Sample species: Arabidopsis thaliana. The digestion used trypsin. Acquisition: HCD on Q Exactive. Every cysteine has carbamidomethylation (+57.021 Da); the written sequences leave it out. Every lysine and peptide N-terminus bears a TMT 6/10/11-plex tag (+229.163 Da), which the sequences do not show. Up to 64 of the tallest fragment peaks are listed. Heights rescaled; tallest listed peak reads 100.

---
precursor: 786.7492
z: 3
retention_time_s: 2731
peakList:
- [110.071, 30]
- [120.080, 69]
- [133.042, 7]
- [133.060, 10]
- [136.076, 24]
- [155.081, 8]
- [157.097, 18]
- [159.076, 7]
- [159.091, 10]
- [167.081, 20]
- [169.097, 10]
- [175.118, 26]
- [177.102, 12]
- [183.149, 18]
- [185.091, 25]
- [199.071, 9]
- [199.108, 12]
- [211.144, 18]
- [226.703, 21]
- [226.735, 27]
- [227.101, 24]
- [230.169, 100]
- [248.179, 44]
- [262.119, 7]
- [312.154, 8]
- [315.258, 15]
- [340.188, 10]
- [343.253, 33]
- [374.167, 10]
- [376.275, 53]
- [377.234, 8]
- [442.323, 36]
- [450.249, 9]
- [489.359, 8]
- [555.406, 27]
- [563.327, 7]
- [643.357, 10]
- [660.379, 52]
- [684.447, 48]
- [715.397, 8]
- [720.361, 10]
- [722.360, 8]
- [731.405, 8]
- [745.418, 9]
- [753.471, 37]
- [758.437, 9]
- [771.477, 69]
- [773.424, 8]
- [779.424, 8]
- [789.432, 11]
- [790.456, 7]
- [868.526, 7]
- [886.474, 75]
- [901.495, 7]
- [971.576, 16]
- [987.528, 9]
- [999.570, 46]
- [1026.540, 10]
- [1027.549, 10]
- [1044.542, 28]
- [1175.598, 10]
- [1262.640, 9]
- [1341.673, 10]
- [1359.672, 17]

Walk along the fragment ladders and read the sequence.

The neutral mass calculated from the precursor m/z 786.7492 and charge 3+ is 2357.226 Da.

y series, C-terminal residue first, counted from water plus a proton (19.018):
y1 175.118: +156.100 = R
y3 450.249: +275.131 = a gap consistent with F + Q
y4 563.327: +113.078 = L/I
y5 660.379: +97.052 = P
y6 789.432: +129.053 = E
y7 886.474: +97.042 = P
y8 987.528: +101.054 = T
y9 1044.542: +57.014 = G
y10 1175.598: +131.056 = M
y12 1359.672: +184.074 = a gap consistent with P + S
End of the y ladder to MH+: 998.56 = a gap that this step does not resolve

Beginning at a proton (1.007), read the b ions from the N-terminus:
b1 343.253: +342.246 = L/I with the terminal +229.16
b2 442.323: +99.070 = V
b3 555.406: +113.083 = L/I
b4 684.447: +129.041 = E
b5 771.477: +87.030 = S
b6 868.526: +97.049 = P
b7 999.570: +131.044 = M

That gives LVLESPM[gap 184.074]MGTPEPL[gap 275.131]R; these steps do not settle the rest. I and L are not distinguished.

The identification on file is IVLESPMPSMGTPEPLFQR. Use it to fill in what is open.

Gap 184.074 -> PS (184.085)
Gap 275.131 -> FQ (275.127)
Calculated mass 2357.233 Da; observed 2357.226 Da.

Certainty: 99%
Marked peaks: immonium F 120.080; internal SP-CO 157.097; internal GT 159.076; internal SP-H2O 167.081; y(1) 175.118; internal PL-CO 183.149; internal SP 185.091; internal TP 199.108; internal PL 211.144; internal PE 227.101; cleaved tag 230.169; a(1) 315.258; internal EPL 340.188; b(1) 343.253; b(2) 442.323; y(3) 450.249; b(3) 555.406; y(4) 563.327; y(5)-NH3 643.357; y(5) 660.379; b(4) 684.447; b(5)-H2O 753.471; b(5) 771.477; y(6) 789.432; b(6) 868.526; y(7) 886.474; a(7) 971.576; y(8) 987.528; b(7) 999.570; y(9)-H2O 1026.540; y(9)-H2O isotope 1027.549; y(9) 1044.542; y(10) 1175.598; y(12)-H2O 1341.673; y(12) 1359.672